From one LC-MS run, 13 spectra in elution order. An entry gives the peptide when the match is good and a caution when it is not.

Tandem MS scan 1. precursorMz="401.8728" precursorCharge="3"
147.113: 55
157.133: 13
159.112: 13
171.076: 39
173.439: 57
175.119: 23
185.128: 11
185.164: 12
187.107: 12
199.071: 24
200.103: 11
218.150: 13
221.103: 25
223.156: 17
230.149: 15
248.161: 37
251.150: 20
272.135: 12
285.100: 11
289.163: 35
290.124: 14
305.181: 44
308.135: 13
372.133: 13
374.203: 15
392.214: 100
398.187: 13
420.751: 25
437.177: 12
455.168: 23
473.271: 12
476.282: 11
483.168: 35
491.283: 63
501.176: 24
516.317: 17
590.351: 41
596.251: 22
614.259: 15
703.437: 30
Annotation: 392.214: y4 | 491.283: y5 | 147.113: y1 | 305.181: y3 | 590.351: y6 | 248.161: y2 | 483.168: b4-H2O | 703.437: y7 | 420.751: y8^2 | 501.176: b4 | 199.071: b2-H2O | 596.251: b5-H2O | 251.150: internal HL | 223.156: internal HL-CO | 614.259: b5 | 374.203: y4-H2O | 230.149: y2-H2O | 398.187: internal M[Oxidation]HL | 159.112: internal VS-CO | 372.133: internal SM[Oxidation]H | 187.107: internal VS | 437.177: b4-CH4SO | 473.271: y5-H2O | 285.100: internal M[Oxidation]H
Peptide call: [Acetyl]-SSM[Oxidation]HLVVSGTK - 0.90

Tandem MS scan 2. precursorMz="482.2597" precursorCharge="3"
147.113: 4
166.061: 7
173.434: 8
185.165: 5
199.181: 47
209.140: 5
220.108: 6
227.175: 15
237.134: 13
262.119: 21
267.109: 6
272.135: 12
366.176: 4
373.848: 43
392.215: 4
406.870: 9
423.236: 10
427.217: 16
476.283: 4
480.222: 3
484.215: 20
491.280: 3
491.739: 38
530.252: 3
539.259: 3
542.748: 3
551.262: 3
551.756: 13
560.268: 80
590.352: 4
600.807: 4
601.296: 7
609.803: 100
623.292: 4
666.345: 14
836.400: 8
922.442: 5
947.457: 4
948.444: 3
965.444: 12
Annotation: 609.803: y10^2 | 560.268: y9^2 | 199.181: a2 | 373.848: y9^3 | 491.739: y8^2 | 484.215: y4 | 427.217: y7^2 | 227.175: b2 | 666.345: y11^2 | 551.756: y9-NH3^2 | 237.134: internal VH | 272.135: y2 | 965.444: y8-NH3 | 406.870: y10^3 | 836.400: y7-NH3 | 267.109: internal HE | 209.140: internal VH-CO | 623.292: y5-NH3 | 366.176: internal VHE | 551.262: y9-H2O^2 | 480.222: internal VHEN
Peptide call: LIVHENVRPDN[Ammonia-loss]R - 0.75

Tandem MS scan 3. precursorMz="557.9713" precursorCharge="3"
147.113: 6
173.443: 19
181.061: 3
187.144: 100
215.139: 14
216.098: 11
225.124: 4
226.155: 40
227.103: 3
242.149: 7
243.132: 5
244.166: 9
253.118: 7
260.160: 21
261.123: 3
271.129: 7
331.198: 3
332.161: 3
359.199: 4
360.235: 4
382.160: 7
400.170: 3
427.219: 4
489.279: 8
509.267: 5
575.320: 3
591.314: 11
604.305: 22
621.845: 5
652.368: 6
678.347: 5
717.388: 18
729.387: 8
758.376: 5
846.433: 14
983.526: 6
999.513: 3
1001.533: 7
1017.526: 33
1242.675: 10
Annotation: 187.144: a2 | 226.155: internal PK | 1017.526: y9 | 260.160: y2 | 215.139: b2 | 216.098: internal SQ | 591.314: y5 | 1242.675: y11 | 729.387: y13^2 | 242.149: y2-H2O | 147.113: y1 | 652.368: internal PKPELS | 509.267: y9^2 | 621.845: y11^2 | 243.132: y2-NH3 | 678.347: y6 | 427.219: internal PELS | 331.198: y3 | 999.513: y9-H2O | 332.161: internal PYA | 261.123: internal PY | 227.103: internal PE
Peptide call: TISQPKPELSPYAP[Oxidation]K - 0.75

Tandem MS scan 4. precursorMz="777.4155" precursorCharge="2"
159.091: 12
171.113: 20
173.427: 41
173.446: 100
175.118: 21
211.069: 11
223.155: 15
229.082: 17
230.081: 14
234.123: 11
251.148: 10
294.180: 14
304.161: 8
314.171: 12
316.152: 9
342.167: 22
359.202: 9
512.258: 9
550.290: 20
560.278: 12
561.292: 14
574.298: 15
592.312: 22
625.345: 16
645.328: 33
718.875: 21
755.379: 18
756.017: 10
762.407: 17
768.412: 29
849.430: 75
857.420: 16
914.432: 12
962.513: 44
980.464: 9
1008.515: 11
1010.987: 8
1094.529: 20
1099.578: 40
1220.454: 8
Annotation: 849.430: y7 | 962.513: y8 | 1099.578: y9 | 768.412: p-H2O^2 | 342.167: b3 | 592.312: b5 | 175.118: y1 | 171.113: internal GL | 550.290: y9^2 | 762.407: y6 | 229.082: b2 | 625.345: y5 | 574.298: b5-H2O | 223.155: internal LH-CO | 314.171: a3 | 211.069: b2-H2O | 251.148: internal LH | 512.258: y4 | 304.161: y2
Peptide call: [Acetyl]-EGLLHISHIAHER - 0.80

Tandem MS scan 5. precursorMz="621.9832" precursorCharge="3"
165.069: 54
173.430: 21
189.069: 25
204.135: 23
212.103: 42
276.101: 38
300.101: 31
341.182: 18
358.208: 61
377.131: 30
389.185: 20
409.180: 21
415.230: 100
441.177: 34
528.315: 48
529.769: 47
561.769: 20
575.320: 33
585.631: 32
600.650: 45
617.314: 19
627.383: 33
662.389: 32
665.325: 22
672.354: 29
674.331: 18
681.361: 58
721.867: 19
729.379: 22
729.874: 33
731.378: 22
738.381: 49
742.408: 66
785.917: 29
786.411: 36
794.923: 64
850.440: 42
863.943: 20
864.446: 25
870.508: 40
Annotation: 415.230: y5 | 742.408: y8 | 794.923: y15^2 | 358.208: y4 | 681.361: y13^2 | 738.381: y14^2 | 528.315: y6 | 600.650: p-CH4SO^3 | 850.440: y16-NH3^2 | 212.103: b2-CH4SO | 870.508: y9 | 276.101: b2 | 786.411: y15-NH3^2 | 441.177: b7^2 | 627.383: y7 | 729.874: y14-NH3^2 | 785.917: y15-H2O^2 | 672.354: y13-H2O^2 | 204.135: y2 | 729.379: y14-H2O^2 | 561.769: b9^2 | 389.185: b3 | 341.182: y4-NH3
Peptide call: M[Oxidation]QINPDKIKDVIGPGGK and a calcium ion in place of two protons (+37.947 Da), position not fixed by the fragments - 0.90

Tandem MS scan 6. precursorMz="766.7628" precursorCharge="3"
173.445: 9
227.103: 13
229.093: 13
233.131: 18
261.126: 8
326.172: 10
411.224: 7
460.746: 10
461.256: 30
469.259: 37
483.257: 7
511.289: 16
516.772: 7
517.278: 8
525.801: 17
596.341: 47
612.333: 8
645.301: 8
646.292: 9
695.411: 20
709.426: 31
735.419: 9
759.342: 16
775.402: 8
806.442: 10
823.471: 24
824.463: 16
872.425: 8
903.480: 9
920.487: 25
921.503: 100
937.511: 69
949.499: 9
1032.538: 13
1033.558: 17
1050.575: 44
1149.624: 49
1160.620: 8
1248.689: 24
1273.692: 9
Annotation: 921.503: y8 | 937.511: b8 | 1149.624: y10 | 596.341: b5 | 469.259: b8^2 | 709.426: b6 | 461.256: y8^2 | 920.487: b8-NH3 | 1248.689: y11 | 823.471: b7 | 695.411: y6 | 1033.558: b9-NH3 | 525.801: b9^2 | 511.289: internal PEVGK | 229.093: internal NN | 1032.538: y9-H2O | 227.103: internal EP | 806.442: b7-NH3 | 460.746: b8-NH3^2 | 326.172: internal VEP | 612.333: internal PEVGKT | 517.278: y9-H2O^2 isotope | 516.772: y9-H2O^2 | 483.257: b4 | 411.224: y3
Peptide call: [Delta:H(2)C(2)]-KAQELINNIVVEPEVGKTYK - 0.90

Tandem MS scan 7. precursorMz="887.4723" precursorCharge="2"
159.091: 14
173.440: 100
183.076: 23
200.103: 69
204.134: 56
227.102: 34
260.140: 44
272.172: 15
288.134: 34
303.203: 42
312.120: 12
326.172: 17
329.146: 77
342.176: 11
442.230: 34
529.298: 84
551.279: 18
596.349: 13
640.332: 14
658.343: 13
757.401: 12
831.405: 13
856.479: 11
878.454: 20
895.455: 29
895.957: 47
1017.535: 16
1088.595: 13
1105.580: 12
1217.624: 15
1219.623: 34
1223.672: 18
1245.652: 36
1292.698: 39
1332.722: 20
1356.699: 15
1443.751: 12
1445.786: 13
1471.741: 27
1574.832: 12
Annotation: no ion series assigned
Peptide call: no peptide assigned

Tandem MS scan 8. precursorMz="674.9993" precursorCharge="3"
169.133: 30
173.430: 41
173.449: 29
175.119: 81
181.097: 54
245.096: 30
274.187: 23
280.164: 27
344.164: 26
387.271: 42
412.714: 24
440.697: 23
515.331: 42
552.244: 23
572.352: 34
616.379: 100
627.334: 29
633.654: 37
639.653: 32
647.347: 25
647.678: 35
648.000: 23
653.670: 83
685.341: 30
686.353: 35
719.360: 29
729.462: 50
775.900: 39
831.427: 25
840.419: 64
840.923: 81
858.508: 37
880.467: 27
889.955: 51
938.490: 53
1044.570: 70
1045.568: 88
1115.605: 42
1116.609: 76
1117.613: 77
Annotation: no ion series assigned
Peptide call: unknown

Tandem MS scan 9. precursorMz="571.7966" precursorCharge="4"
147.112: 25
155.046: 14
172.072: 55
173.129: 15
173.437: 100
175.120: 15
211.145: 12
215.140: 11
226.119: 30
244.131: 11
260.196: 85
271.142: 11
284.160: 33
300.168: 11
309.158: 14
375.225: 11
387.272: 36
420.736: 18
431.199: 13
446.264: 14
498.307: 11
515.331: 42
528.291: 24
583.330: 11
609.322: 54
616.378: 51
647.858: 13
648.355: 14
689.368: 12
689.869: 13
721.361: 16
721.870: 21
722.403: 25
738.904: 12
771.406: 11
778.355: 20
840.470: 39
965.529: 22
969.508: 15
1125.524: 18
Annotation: 616.378: y5 | 515.331: y4 | 387.272: y3 | 284.160: b2 | 778.355: b13^2 | 175.120: y1 | 431.199: b3 | 498.307: y4-NH3
Peptide call: [Delta:H(2)C(2)]-EKM[Oxidation]PVELYHAGEEITQLVR - 0.35

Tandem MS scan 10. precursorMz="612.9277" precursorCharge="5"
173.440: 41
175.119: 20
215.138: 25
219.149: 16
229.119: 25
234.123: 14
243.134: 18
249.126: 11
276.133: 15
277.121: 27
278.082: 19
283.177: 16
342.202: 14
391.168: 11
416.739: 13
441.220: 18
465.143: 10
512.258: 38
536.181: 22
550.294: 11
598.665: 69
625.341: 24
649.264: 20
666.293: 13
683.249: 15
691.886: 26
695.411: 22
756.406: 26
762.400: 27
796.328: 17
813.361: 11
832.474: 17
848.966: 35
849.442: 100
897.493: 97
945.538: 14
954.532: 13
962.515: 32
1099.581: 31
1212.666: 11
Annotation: 849.442: y7 | 897.493: y16^2 | 598.665: y16^3 | 512.258: y4 | 848.966: y15^2 | 962.515: y8 | 1099.581: y9 | 277.121: b2 | 762.400: y6 | 756.406: y13^2 | 691.886: y12^2 | 229.119: internal VE | 215.138: internal EI-CO | 625.341: y5 | 649.264: b6-NH3 | 175.119: y1 | 278.082: internal M[Dioxidation]N | 243.134: internal EI | 441.220: y3 | 796.328: b7-NH3 | 283.177: internal PGK | 276.133: internal FGA | 342.202: internal VEI | 666.293: b6 | 391.168: b3 | 550.294: y9^2 | 249.126: a2 | 813.361: b7 | 1212.666: y10
Peptide call: IM[Dioxidation]NFGAFVEILPGKEGLLHISHIAHER - 0.85

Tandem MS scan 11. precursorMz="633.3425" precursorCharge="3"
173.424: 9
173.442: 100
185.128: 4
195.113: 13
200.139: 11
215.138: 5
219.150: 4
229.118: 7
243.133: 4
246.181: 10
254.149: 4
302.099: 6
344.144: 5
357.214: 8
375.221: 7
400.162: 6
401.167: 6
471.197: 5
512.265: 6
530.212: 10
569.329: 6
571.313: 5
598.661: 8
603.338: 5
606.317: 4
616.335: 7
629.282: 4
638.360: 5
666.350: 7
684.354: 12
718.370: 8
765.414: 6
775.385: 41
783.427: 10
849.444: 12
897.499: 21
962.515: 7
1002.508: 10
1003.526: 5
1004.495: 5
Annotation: 775.385: y7 | 195.113: b2-H2O | 684.354: b6 | 783.427: b7 | 1002.508: y9 | 246.181: y2 | 357.214: y3-H2O | 718.370: y6 | 375.221: y3 | 666.350: b6-H2O | 765.414: b7-H2O | 302.099: internal GDE | 401.167: internal GDEV | 569.329: b5 | 344.144: internal VED | 603.338: y5 | 185.128: a2
Peptide call: [Acetyl]-VAKVEDVLNIGDEVEVK - 0.80; or VAK[Acetyl]VEDVLNIGDEVEVK - 0.05
Positional isomers that this scan does not fully resolve.

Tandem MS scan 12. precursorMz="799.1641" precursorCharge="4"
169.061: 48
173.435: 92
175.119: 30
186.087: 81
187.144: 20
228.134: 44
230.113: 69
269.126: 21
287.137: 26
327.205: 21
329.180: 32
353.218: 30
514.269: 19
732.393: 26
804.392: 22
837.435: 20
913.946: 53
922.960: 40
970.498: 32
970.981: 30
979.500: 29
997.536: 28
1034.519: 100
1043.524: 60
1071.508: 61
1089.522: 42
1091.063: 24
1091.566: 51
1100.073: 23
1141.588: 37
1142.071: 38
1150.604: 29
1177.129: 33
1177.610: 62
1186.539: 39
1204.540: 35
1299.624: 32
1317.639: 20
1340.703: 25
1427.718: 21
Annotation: 1034.519: y19-H2O^2 | 186.087: b2 | 230.113: internal QT | 1177.610: y22-NH3^2 | 1071.508: y9-H2O | 1043.524: y19^2 | 913.946: y16-H2O^2 | 1091.566: b11-NH3 | 169.061: b2-NH3 | 228.134: internal QV | 1089.522: y9 | 922.960: y16^2 | 1186.539: y10-H2O | 1142.071: y21-NH3^2 | 1141.588: y21-H2O^2 | 1204.540: y10 | 1177.129: y22-H2O^2 | 970.498: y17-H2O^2 | 1299.624: y11-H2O | 175.119: y1 | 970.981: y17-NH3^2 | 979.500: y17^2 | 1150.604: y21^2 | 287.137: b3 | 1340.703: y25^2 | 1091.063: y20-H2O^2 | 1100.073: y20^2 | 804.392: y6 | 269.126: b3-H2O | 1427.718: y12-H2O | 1317.639: y11 | 514.269: b5
Peptide call: GQTQVLN[Ammonia-loss]VATLGALGDVQKLDGLDEEENKR - 0.30

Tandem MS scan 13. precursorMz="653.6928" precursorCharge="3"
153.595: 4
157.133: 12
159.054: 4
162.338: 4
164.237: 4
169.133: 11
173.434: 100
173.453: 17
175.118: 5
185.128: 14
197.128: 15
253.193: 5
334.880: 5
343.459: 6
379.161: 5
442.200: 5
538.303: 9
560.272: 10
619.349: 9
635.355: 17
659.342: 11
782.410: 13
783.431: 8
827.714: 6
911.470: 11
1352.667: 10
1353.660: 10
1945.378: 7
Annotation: 635.355: y5 | 185.128: b2 | 782.410: y6 | 157.133: a2 | 911.470: y7 | 1353.660: y11 isotope | 1352.667: y11 | 175.118: y1
Peptide call: ALLPVIPSQEEFP[Oxidation]YAIR - 0.25

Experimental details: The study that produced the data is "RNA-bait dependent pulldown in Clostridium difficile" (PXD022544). Sampled organism(s): Clostridioides difficile 630. Sample conditions: strain: 630; material: cell lysate; extract: RNA-bait pull-down eluate (streptavidin beads). The digest was prepared with trypsin. Instrument: Orbitrap Fusion, HCD.